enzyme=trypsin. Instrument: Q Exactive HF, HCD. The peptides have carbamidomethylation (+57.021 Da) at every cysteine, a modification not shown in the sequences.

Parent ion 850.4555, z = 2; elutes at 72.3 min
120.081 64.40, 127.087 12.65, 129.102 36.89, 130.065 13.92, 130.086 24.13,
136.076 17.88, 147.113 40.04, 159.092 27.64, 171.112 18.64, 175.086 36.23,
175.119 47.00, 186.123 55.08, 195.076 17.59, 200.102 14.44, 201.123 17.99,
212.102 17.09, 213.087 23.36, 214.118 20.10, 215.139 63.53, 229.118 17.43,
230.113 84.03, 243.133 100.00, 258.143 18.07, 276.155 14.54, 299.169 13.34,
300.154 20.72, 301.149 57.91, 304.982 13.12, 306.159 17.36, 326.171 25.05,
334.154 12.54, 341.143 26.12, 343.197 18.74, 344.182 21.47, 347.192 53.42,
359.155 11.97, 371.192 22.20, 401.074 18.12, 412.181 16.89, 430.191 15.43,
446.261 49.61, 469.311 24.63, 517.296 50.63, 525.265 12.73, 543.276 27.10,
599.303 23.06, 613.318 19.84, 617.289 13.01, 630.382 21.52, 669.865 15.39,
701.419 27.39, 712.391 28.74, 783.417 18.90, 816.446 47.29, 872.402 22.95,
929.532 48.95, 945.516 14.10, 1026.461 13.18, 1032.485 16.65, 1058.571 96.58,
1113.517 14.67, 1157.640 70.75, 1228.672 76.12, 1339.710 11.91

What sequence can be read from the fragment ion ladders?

Precursor m/z 850.4555, charge 2+, neutral mass 1698.896 Da.

y series (read from the C-terminus; start 19.018, water plus a proton):
y1 147.113: +128.095 = K
y2 276.155: +129.042 = E
y3 347.192: +71.037 = A
y4 446.261: +99.069 = V
y5 517.296: +71.035 = A
y6 630.382: +113.086 = L/I
y7 701.419: +71.037 = A
y8 816.446: +115.027 = D
y9 929.532: +113.086 = L/I
y10 1058.571: +129.039 = E
y11 1157.640: +99.069 = V
y12 1228.672: +71.032 = A
From the last y ion to the intact peptide (MH+): 471.23 = a stretch of undetermined residues

b series read N-terminus first; origin at a proton (1.007):
b2 243.133: +242.126 = possibly E + L/I, or K + N (order not shown)
b3 344.182: +101.049 = T
b5 543.276: +199.094 = possibly A + Q (order not shown)

Given the precursor mass, the b ion at 344.182 and the y ion at 1228.672 break bonds that are 128.06 apart: Q

Putting the steps together: [242.126 Da]TQAVELDALAVAEK. This is not a full sequence. Mass does not tell L from I, so L stands for either.

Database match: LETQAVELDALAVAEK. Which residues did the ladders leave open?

- LE: calculated 242.127, observed 242.126
Its calculated mass is 1698.904 Da, and the precursor gives 1698.896.

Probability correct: 99%
Fragment assignments:
m/z 129.102: y1-H2O
m/z 130.086: y1-NH3
m/z 147.113: y1
m/z 171.112: internal AV
m/z 200.102: internal QA
m/z 201.123: internal VE-CO
m/z 212.102: internal TQ-H2O
m/z 215.139: a2
m/z 229.118: internal VE
m/z 230.113: internal TQ
m/z 243.133: b2
m/z 258.143: y2-H2O
m/z 276.155: y2
m/z 299.169: internal QAV
m/z 300.154: internal AVE
m/z 301.149: internal TQA
m/z 326.171: b3-H2O
m/z 341.143: internal ETQ-H2O
m/z 344.182: b3
m/z 347.192: y3
m/z 359.155: internal ETQ
m/z 371.192: internal DALA
m/z 430.191: internal ETQA
m/z 446.261: y4
m/z 517.296: y5
m/z 525.265: b5-H2O
m/z 543.276: b5
m/z 630.382: y6
m/z 669.865: y13-H2O++
m/z 701.419: y7
m/z 816.446: y8
m/z 929.532: y9
m/z 1058.571: y10
m/z 1157.640: y11
m/z 1228.672: y12
m/z 1339.710: y13-NH3